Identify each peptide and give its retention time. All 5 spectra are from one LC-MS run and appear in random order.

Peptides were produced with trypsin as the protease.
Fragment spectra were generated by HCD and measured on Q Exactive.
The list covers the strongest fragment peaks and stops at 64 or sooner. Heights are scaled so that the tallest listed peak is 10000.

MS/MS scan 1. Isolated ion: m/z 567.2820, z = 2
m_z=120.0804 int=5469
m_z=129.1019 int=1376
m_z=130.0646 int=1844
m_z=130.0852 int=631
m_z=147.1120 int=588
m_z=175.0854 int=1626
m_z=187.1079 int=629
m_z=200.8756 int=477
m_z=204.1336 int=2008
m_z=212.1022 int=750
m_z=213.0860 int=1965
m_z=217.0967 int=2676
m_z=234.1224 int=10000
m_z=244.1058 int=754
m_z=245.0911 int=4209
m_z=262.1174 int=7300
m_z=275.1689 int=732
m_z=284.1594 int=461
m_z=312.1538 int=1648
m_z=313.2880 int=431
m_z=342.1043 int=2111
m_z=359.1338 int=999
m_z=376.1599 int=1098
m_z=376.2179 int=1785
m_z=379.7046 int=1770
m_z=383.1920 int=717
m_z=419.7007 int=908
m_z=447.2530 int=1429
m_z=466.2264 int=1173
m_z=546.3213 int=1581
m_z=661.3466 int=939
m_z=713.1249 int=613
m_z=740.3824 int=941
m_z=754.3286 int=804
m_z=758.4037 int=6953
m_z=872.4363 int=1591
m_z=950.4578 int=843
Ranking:
#1 NFNPDVATAGK [near certain, 99%]
Marked peaks:
m_z=120.0804 int=5469 label=imm F
m_z=129.1019 int=1376 label=y1-18
m_z=130.0646 int=1844 label=?
m_z=130.0852 int=631 label=y1-17
m_z=147.1120 int=588 label=y1
m_z=175.0854 int=1626 label=?
m_z=187.1079 int=629 label=y2-17
m_z=200.8756 int=477 label=?
m_z=204.1336 int=2008 label=y2
m_z=212.1022 int=750 label=int(NP)
m_z=213.0860 int=1965 label=int(PD)
m_z=217.0967 int=2676 label=?
m_z=234.1224 int=10000 label=a2
m_z=244.1058 int=754 label=b2-18
m_z=245.0911 int=4209 label=b2-17
m_z=262.1174 int=7300 label=b2
m_z=275.1689 int=732 label=y3
m_z=284.1594 int=461 label=?
m_z=312.1538 int=1648 label=int(PDV)
m_z=313.2880 int=431 label=?
m_z=342.1043 int=2111 label=?
m_z=359.1338 int=999 label=b3-17
m_z=376.1599 int=1098 label=b3
m_z=376.2179 int=1785 label=y4
m_z=379.7046 int=1770 label=y8^2
m_z=383.1920 int=717 label=int(PDVA)
m_z=419.7007 int=908 label=?
m_z=447.2530 int=1429 label=y5
m_z=466.2264 int=1173 label=?
m_z=546.3213 int=1581 label=y6
m_z=661.3466 int=939 label=y7
m_z=713.1249 int=613 label=?
m_z=740.3824 int=941 label=y8-18
m_z=754.3286 int=804 label=?
m_z=758.4037 int=6953 label=y8
m_z=872.4363 int=1591 label=y9
m_z=950.4578 int=843 label=?
RT: 42.2 min

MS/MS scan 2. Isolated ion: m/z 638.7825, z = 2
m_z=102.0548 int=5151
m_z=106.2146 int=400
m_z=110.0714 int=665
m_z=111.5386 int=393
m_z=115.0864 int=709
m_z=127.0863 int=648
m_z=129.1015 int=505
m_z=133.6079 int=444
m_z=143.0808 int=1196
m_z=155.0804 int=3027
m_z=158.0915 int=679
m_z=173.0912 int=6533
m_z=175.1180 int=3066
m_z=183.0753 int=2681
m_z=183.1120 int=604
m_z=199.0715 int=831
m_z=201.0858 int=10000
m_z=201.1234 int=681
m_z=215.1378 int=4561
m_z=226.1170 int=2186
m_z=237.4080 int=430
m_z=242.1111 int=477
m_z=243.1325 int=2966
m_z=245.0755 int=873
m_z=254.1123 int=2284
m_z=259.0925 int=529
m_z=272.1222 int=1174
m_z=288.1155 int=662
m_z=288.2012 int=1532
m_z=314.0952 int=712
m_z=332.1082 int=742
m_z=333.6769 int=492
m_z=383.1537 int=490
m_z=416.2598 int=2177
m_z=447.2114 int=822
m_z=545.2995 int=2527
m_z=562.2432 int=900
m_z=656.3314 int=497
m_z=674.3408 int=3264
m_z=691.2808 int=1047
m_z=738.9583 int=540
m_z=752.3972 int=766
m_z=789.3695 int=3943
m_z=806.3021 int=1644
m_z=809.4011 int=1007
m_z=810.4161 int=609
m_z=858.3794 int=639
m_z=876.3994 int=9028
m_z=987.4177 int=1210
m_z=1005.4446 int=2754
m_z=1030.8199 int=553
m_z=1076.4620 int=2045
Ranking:
#1 EAAESDEEQIR [near certain, 99%]
Marked peaks:
m_z=102.0548 int=5151 label=a1
m_z=106.2146 int=400 label=?
m_z=110.0714 int=665 label=?
m_z=111.5386 int=393 label=?
m_z=115.0864 int=709 label=int(AA-28)
m_z=127.0863 int=648 label=?
m_z=129.1015 int=505 label=?
m_z=133.6079 int=444 label=?
m_z=143.0808 int=1196 label=int(AA)
m_z=155.0804 int=3027 label=?
m_z=158.0915 int=679 label=y1-17
m_z=173.0912 int=6533 label=a2
m_z=175.1180 int=3066 label=y1
m_z=183.0753 int=2681 label=b2-18
m_z=183.1120 int=604 label=?
m_z=199.0715 int=831 label=?
m_z=201.0858 int=10000 label=b2
m_z=201.1234 int=681 label=?
m_z=215.1378 int=4561 label=?
m_z=226.1170 int=2186 label=?
m_z=237.4080 int=430 label=?
m_z=242.1111 int=477 label=?
m_z=243.1325 int=2966 label=?
m_z=245.0755 int=873 label=int(DE)
m_z=254.1123 int=2284 label=b3-18
m_z=259.0925 int=529 label=int(EE)
m_z=272.1222 int=1174 label=b3
m_z=288.1155 int=662 label=int(AES)
m_z=288.2012 int=1532 label=y2
m_z=314.0952 int=712 label=int(ESD-18)
m_z=332.1082 int=742 label=int(ESD)
m_z=333.6769 int=492 label=?
m_z=383.1537 int=490 label=b4-18
m_z=416.2598 int=2177 label=y3
m_z=447.2114 int=822 label=?
m_z=545.2995 int=2527 label=y4
m_z=562.2432 int=900 label=?
m_z=656.3314 int=497 label=y5-18
m_z=674.3408 int=3264 label=y5
m_z=691.2808 int=1047 label=?
m_z=738.9583 int=540 label=?
m_z=752.3972 int=766 label=?
m_z=789.3695 int=3943 label=y6
m_z=806.3021 int=1644 label=?
m_z=809.4011 int=1007 label=?
m_z=810.4161 int=609 label=?
m_z=858.3794 int=639 label=?
m_z=876.3994 int=9028 label=y7
m_z=987.4177 int=1210 label=?
m_z=1005.4446 int=2754 label=y8
m_z=1030.8199 int=553 label=?
m_z=1076.4620 int=2045 label=?
RT: 21.4 min

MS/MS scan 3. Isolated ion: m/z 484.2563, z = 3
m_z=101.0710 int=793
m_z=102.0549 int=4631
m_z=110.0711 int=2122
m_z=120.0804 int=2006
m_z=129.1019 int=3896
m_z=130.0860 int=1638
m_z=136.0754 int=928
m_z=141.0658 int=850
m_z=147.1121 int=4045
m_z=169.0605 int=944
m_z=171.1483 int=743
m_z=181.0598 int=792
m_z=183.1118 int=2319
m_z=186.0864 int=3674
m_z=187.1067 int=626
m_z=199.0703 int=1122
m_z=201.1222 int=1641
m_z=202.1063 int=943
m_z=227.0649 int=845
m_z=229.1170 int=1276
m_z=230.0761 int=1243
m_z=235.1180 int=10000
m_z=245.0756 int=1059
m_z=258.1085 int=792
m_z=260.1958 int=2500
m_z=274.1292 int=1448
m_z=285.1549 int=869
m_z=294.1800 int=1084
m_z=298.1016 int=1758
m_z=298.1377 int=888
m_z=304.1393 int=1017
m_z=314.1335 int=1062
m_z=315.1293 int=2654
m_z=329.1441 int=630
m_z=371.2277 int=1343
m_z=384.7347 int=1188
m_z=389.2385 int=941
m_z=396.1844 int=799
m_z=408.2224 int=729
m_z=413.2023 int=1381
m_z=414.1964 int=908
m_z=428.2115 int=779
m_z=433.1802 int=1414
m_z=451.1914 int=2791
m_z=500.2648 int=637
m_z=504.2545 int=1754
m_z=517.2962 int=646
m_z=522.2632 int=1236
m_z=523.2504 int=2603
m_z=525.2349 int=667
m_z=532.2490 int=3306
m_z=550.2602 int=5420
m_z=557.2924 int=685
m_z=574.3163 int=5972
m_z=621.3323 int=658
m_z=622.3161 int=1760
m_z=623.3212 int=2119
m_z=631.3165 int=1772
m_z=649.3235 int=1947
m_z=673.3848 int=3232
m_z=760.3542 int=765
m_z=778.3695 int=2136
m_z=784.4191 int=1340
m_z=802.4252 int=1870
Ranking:
#1 HPSEVVEVGQELK [near certain, 99%]
Marked peaks:
m_z=101.0710 int=793 label=imm Q
m_z=102.0549 int=4631 label=imm E
m_z=110.0711 int=2122 label=imm H
m_z=120.0804 int=2006 label=?
m_z=129.1019 int=3896 label=y1-18
m_z=130.0860 int=1638 label=y1-17
m_z=136.0754 int=928 label=?
m_z=141.0658 int=850 label=?
m_z=147.1121 int=4045 label=y1
m_z=169.0605 int=944 label=?
m_z=171.1483 int=743 label=?
m_z=181.0598 int=792 label=?
m_z=183.1118 int=2319 label=?
m_z=186.0864 int=3674 label=int(GQ)
m_z=187.1067 int=626 label=?
m_z=199.0703 int=1122 label=?
m_z=201.1222 int=1641 label=int(EV-28)
m_z=202.1063 int=943 label=?
m_z=227.0649 int=845 label=?
m_z=229.1170 int=1276 label=int(EV)
m_z=230.0761 int=1243 label=?
m_z=235.1180 int=10000 label=b2
m_z=245.0756 int=1059 label=?
m_z=258.1085 int=792 label=int(QE)
m_z=260.1958 int=2500 label=y2
m_z=274.1292 int=1448 label=?
m_z=285.1549 int=869 label=int(VGQ)
m_z=294.1800 int=1084 label=?
m_z=298.1016 int=1758 label=?
m_z=298.1377 int=888 label=?
m_z=304.1393 int=1017 label=b3-18
m_z=314.1335 int=1062 label=int(PSE)
m_z=315.1293 int=2654 label=int(GQE)
m_z=329.1441 int=630 label=?
m_z=371.2277 int=1343 label=y3-18
m_z=384.7347 int=1188 label=?
m_z=389.2385 int=941 label=y3
m_z=396.1844 int=799 label=?
m_z=408.2224 int=729 label=?
m_z=413.2023 int=1381 label=int(PSEV)
m_z=414.1964 int=908 label=int(EVGQ)
m_z=428.2115 int=779 label=int(GQEL)
m_z=433.1802 int=1414 label=b4-18
m_z=451.1914 int=2791 label=b4
m_z=500.2648 int=637 label=y4-17
m_z=504.2545 int=1754 label=?
m_z=517.2962 int=646 label=y4
m_z=522.2632 int=1236 label=a5
m_z=523.2504 int=2603 label=b10-17^2
m_z=525.2349 int=667 label=?
m_z=532.2490 int=3306 label=b5-18
m_z=550.2602 int=5420 label=b5
m_z=557.2924 int=685 label=y5-17
m_z=574.3163 int=5972 label=y5
m_z=621.3323 int=658 label=a6
m_z=622.3161 int=1760 label=?
m_z=623.3212 int=2119 label=?
m_z=631.3165 int=1772 label=b6-18
m_z=649.3235 int=1947 label=b6
m_z=673.3848 int=3232 label=y6
m_z=760.3542 int=765 label=b7-18
m_z=778.3695 int=2136 label=b7
m_z=784.4191 int=1340 label=y7-18
m_z=802.4252 int=1870 label=y7
RT: 51.8 min

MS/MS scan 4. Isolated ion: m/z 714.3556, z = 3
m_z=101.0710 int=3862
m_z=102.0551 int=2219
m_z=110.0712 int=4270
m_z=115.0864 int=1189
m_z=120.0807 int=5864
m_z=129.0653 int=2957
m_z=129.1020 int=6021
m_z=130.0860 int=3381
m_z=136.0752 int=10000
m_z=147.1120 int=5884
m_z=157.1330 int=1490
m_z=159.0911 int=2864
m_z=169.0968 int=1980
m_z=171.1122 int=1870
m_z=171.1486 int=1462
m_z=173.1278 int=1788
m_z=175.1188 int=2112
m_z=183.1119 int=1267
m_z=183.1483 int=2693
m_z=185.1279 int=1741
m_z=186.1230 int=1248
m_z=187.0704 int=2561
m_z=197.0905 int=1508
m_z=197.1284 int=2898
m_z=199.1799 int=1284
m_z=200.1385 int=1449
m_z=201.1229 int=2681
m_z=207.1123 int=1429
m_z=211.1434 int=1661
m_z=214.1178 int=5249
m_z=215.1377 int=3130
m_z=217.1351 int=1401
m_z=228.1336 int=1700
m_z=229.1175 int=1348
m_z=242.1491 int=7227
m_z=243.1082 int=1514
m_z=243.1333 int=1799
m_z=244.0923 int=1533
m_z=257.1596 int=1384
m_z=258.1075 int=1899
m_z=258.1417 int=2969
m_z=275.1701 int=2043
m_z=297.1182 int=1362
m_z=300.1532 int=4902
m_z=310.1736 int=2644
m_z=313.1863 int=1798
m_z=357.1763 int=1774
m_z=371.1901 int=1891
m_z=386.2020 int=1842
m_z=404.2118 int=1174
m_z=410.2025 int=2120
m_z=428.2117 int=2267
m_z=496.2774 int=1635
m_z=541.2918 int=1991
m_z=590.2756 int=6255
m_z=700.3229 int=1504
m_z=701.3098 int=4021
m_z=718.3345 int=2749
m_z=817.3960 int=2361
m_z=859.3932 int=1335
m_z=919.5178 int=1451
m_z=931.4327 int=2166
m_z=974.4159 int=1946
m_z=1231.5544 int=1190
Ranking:
#1 GALADILGEAGNQNVQGEEQK [near certain, 99%]
Marked peaks:
m_z=101.0710 int=3862 label=a2
m_z=102.0551 int=2219 label=imm E
m_z=110.0712 int=4270 label=?
m_z=115.0864 int=1189 label=?
m_z=120.0807 int=5864 label=?
m_z=129.0653 int=2957 label=b2
m_z=129.1020 int=6021 label=y1-18
m_z=130.0860 int=3381 label=y1-17
m_z=136.0752 int=10000 label=?
m_z=147.1120 int=5884 label=y1
m_z=157.1330 int=1490 label=?
m_z=159.0911 int=2864 label=?
m_z=169.0968 int=1980 label=?
m_z=171.1122 int=1870 label=?
m_z=171.1486 int=1462 label=?
m_z=173.1278 int=1788 label=?
m_z=175.1188 int=2112 label=?
m_z=183.1119 int=1267 label=?
m_z=183.1483 int=2693 label=?
m_z=185.1279 int=1741 label=?
m_z=186.1230 int=1248 label=?
m_z=187.0704 int=2561 label=?
m_z=197.0905 int=1508 label=?
m_z=197.1284 int=2898 label=?
m_z=199.1799 int=1284 label=?
m_z=200.1385 int=1449 label=?
m_z=201.1229 int=2681 label=?
m_z=207.1123 int=1429 label=?
m_z=211.1434 int=1661 label=?
m_z=214.1178 int=5249 label=?
m_z=215.1377 int=3130 label=?
m_z=217.1351 int=1401 label=?
m_z=228.1336 int=1700 label=?
m_z=229.1175 int=1348 label=?
m_z=242.1491 int=7227 label=b3
m_z=243.1082 int=1514 label=int(AGN)
m_z=243.1333 int=1799 label=?
m_z=244.0923 int=1533 label=?
m_z=257.1596 int=1384 label=y2-18
m_z=258.1075 int=1899 label=int(GEA)
m_z=258.1417 int=2969 label=y2-17
m_z=275.1701 int=2043 label=y2
m_z=297.1182 int=1362 label=?
m_z=300.1532 int=4902 label=int(LAD)
m_z=310.1736 int=2644 label=?
m_z=313.1863 int=1798 label=b4
m_z=357.1763 int=1774 label=?
m_z=371.1901 int=1891 label=int(ALAD)
m_z=386.2020 int=1842 label=y3-18
m_z=404.2118 int=1174 label=y3
m_z=410.2025 int=2120 label=b5-18
m_z=428.2117 int=2267 label=b5
m_z=496.2774 int=1635 label=?
m_z=541.2918 int=1991 label=b6
m_z=590.2756 int=6255 label=y5
m_z=700.3229 int=1504 label=y6-18
m_z=701.3098 int=4021 label=y6-17
m_z=718.3345 int=2749 label=y6
m_z=817.3960 int=2361 label=y7
m_z=859.3932 int=1335 label=?
m_z=919.5178 int=1451 label=?
m_z=931.4327 int=2166 label=?
m_z=974.4159 int=1946 label=?
m_z=1231.5544 int=1190 label=?
RT: 106.2 min

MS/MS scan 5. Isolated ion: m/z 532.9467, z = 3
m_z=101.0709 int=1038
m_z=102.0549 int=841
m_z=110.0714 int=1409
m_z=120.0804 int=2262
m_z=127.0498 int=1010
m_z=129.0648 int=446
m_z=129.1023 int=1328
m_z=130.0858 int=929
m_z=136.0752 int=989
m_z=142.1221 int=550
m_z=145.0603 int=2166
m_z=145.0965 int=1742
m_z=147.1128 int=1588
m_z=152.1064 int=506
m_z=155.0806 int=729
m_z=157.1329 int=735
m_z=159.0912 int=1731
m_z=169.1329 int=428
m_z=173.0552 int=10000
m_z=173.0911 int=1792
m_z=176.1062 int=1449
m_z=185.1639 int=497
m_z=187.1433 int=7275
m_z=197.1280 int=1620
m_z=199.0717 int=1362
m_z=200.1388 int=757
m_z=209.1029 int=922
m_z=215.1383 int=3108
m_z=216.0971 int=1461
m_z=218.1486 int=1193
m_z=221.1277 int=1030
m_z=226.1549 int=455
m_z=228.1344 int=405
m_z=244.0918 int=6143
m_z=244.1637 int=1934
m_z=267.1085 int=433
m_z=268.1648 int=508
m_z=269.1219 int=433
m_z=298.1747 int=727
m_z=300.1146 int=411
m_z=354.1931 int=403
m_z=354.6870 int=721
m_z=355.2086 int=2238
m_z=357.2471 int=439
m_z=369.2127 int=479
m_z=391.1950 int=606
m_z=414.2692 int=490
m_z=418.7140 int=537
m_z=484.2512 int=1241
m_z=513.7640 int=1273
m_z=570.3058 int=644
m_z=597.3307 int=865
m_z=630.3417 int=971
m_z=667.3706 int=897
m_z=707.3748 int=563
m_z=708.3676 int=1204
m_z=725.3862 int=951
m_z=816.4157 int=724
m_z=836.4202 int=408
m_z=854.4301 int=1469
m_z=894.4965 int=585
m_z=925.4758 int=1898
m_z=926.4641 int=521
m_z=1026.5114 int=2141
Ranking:
#1 DGALTLTAEQIEHAK [near certain, 99%]
Marked peaks:
m_z=101.0709 int=1038 label=imm Q
m_z=102.0549 int=841 label=imm E
m_z=110.0714 int=1409 label=imm H
m_z=120.0804 int=2262 label=?
m_z=127.0498 int=1010 label=?
m_z=129.0648 int=446 label=int(GA)
m_z=129.1023 int=1328 label=y1-18
m_z=130.0858 int=929 label=y1-17
m_z=136.0752 int=989 label=?
m_z=142.1221 int=550 label=?
m_z=145.0603 int=2166 label=a2
m_z=145.0965 int=1742 label=int(TA-28)
m_z=147.1128 int=1588 label=y1
m_z=152.1064 int=506 label=?
m_z=155.0806 int=729 label=int(TA-18)
m_z=157.1329 int=735 label=?
m_z=159.0912 int=1731 label=?
m_z=169.1329 int=428 label=?
m_z=173.0552 int=10000 label=b2
m_z=173.0911 int=1792 label=int(TA)
m_z=176.1062 int=1449 label=?
m_z=185.1639 int=497 label=?
m_z=187.1433 int=7275 label=int(LT-28)
m_z=197.1280 int=1620 label=int(LT-18)
m_z=199.0717 int=1362 label=?
m_z=200.1388 int=757 label=y2-18
m_z=209.1029 int=922 label=int(HA)
m_z=215.1383 int=3108 label=int(LT)
m_z=216.0971 int=1461 label=a3
m_z=218.1486 int=1193 label=y2
m_z=221.1277 int=1030 label=?
m_z=226.1549 int=455 label=?
m_z=228.1344 int=405 label=?
m_z=244.0918 int=6143 label=b3
m_z=244.1637 int=1934 label=?
m_z=267.1085 int=433 label=int(EH)
m_z=268.1648 int=508 label=?
m_z=269.1219 int=433 label=?
m_z=298.1747 int=727 label=?
m_z=300.1146 int=411 label=?
m_z=354.1931 int=403 label=y6-18^2
m_z=354.6870 int=721 label=y6-17^2
m_z=355.2086 int=2238 label=y3
m_z=357.2471 int=439 label=?
m_z=369.2127 int=479 label=?
m_z=391.1950 int=606 label=?
m_z=414.2692 int=490 label=?
m_z=418.7140 int=537 label=y7-18^2
m_z=484.2512 int=1241 label=y4
m_z=513.7640 int=1273 label=y9^2
m_z=570.3058 int=644 label=y10^2
m_z=597.3307 int=865 label=y5
m_z=630.3417 int=971 label=?
m_z=667.3706 int=897 label=?
m_z=707.3748 int=563 label=y6-18
m_z=708.3676 int=1204 label=y6-17
m_z=725.3862 int=951 label=y6
m_z=816.4157 int=724 label=?
m_z=836.4202 int=408 label=y7-18
m_z=854.4301 int=1469 label=y7
m_z=894.4965 int=585 label=?
m_z=925.4758 int=1898 label=y8
m_z=926.4641 int=521 label=?
m_z=1026.5114 int=2141 label=y9
RT: 83.6 min